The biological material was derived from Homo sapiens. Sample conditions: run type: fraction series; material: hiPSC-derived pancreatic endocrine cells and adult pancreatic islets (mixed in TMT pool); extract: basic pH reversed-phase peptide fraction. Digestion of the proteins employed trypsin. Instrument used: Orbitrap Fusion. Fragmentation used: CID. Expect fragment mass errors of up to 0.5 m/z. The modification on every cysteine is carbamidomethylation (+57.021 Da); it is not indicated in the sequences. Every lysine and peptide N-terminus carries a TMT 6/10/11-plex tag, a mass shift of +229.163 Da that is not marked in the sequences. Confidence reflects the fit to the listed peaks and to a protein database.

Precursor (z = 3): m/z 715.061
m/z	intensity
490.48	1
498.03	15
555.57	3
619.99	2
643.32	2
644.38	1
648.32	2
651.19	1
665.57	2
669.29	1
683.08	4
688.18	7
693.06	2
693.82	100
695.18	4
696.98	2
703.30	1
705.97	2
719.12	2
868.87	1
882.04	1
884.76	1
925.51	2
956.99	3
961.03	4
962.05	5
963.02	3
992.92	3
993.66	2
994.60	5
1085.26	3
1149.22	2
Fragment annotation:
498.03 y4++
994.60 y4
555.57 y5++
Suggested sequence: SM[+15.9949]QDVVEDFKNK [good]
Modified residues: oxidation on M2
Calculated monoisotopic mass: 2142.1599 Da
Stretches of unproven order: S1-E7, F9-K12